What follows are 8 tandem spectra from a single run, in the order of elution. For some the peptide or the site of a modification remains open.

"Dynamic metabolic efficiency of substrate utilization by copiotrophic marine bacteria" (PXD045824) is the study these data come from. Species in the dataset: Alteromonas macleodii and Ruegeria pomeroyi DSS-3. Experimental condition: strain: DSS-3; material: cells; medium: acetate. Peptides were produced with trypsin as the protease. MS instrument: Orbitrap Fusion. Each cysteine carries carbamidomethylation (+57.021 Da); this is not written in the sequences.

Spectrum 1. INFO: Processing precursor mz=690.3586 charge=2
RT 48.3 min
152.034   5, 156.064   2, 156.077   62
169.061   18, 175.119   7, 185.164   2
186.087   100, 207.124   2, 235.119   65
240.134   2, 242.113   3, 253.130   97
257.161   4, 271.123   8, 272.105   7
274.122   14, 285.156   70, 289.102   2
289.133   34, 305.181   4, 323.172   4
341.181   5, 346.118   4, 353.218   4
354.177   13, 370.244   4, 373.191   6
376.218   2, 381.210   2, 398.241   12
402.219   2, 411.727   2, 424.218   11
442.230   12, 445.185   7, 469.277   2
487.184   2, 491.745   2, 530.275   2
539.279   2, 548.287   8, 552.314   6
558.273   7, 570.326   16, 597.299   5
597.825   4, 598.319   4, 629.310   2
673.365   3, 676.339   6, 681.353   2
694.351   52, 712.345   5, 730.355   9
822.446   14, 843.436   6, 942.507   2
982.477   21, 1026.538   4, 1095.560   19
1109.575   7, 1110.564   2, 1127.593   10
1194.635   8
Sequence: unidentified

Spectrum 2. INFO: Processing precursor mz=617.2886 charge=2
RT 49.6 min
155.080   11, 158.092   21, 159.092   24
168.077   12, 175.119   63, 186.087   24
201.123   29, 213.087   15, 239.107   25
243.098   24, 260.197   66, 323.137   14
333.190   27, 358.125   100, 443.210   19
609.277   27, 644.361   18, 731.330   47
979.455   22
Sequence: unknown

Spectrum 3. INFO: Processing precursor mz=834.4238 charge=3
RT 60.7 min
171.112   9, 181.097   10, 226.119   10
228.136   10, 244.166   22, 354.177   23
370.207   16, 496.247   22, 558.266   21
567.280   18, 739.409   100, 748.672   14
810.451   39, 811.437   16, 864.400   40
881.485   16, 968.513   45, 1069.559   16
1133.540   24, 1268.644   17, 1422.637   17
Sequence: unassigned
Several fragments fit a peptide of similar m/z: KQVCGYQPTAVAGATSAAPQQAAPK (3+, m/z 834.09): 244.166 (y2); 739.409 (y7); 810.451 (y8); 864.400 (b7); 881.485 (y9); 968.513 (y10); 1069.559 (y11); 1133.540 (b10)

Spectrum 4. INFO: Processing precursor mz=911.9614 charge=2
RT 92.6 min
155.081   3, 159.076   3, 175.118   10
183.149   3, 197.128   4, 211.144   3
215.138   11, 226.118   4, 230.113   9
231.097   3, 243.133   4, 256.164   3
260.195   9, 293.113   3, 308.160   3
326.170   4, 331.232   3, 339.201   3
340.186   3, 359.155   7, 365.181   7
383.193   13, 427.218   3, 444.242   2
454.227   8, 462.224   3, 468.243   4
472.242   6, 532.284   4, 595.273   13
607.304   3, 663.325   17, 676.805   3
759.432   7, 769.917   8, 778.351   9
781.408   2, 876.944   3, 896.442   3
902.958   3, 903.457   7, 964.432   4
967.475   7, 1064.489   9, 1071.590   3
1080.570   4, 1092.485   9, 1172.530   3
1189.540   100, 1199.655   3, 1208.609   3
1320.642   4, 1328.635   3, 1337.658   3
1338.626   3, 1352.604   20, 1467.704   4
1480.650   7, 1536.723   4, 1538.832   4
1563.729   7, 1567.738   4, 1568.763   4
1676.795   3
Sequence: unidentified
Several fragments fit a peptide of similar m/z: ELTGAYPGAWDMGTAQR (2+, m/z 912.42): 175.118 (y1); 243.133 (b2); 472.242 (b5); 532.284 (y5); 663.325 (y6); 778.351 (y7); 964.432 (y8); 1092.485 (y10); 1189.540 (y11); 1352.604 (y12)

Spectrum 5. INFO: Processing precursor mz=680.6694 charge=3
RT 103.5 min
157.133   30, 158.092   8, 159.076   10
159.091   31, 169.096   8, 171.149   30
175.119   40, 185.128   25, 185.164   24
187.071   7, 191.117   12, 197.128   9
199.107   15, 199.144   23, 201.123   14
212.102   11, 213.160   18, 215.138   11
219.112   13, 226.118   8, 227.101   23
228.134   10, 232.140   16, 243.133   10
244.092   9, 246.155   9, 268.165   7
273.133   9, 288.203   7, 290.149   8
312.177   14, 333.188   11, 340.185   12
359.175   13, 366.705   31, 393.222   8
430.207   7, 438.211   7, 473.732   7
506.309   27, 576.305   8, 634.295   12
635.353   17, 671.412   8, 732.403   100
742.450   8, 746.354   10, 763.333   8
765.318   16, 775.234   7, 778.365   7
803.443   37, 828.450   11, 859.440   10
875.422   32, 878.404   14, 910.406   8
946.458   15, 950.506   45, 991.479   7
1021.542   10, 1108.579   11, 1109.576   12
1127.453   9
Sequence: VVCATGNGTASAFAPEIFAR with an M+1 precursor
Assignment confidence: highly likely
Alternatives: none
Matched intensity: 55%
Fragment ions: 158.092 (y1-NH3); 159.076 (internal TG); 169.096 (internal AP); 171.149 (a2); 175.119 (y1); 191.117 (internal AF-CO); 199.107 (internal PE-CO); 199.144 (b2); 215.138 (internal EI-CO); 219.112 (internal AF); 227.101 (internal PE); 243.133 (internal EI); 246.155 (y2); 290.149 (internal AFA); 340.185 (internal PEI); 359.175 (b3); 366.705 (y6++); 393.222 (y3); 430.207 (b4); 506.309 (y4); 635.353 (y5); 732.403 (y6); 746.354 (y15-NH3++); 803.443 (y7); 950.506 (y8); 1021.542 (y9); 1108.579 (y10); 1109.576 (y10 M+1)

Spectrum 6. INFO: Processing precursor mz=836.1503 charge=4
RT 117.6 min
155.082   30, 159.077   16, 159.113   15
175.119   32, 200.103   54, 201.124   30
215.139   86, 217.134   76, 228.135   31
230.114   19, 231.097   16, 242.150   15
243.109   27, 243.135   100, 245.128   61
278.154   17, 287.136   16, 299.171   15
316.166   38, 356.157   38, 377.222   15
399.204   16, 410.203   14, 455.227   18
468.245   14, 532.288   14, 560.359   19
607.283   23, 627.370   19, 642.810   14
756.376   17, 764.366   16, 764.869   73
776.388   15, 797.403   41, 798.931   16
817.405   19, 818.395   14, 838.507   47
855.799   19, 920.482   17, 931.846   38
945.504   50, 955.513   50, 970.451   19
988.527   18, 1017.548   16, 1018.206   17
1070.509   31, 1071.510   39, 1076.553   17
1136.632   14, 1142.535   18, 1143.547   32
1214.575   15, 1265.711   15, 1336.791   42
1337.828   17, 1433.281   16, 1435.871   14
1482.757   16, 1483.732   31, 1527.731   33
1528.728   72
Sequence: unknown

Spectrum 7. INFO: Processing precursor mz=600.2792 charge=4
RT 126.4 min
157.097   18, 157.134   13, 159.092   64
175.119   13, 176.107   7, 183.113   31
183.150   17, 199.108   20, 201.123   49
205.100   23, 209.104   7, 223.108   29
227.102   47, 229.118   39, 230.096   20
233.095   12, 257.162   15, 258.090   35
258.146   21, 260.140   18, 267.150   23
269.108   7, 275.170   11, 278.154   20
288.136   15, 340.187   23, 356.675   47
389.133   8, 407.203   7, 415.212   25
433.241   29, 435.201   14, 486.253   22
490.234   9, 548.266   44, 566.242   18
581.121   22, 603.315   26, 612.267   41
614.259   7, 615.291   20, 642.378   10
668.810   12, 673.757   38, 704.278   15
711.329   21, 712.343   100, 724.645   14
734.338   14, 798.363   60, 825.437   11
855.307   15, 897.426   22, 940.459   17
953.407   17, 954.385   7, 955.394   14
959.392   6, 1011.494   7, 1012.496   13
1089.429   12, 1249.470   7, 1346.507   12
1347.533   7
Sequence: none found

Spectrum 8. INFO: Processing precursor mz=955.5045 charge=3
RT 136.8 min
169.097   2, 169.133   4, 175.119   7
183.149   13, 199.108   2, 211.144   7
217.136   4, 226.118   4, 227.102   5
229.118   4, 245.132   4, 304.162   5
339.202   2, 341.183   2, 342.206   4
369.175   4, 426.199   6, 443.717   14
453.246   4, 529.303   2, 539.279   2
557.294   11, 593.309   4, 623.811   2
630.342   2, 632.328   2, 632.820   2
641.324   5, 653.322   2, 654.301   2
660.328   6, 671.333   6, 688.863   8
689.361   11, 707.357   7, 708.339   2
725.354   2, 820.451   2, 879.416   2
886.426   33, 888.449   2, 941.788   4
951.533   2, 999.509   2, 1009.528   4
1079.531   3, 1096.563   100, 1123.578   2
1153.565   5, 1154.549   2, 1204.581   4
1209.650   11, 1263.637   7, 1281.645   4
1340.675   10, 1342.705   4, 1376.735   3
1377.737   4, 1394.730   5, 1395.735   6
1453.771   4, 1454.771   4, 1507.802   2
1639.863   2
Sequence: not identified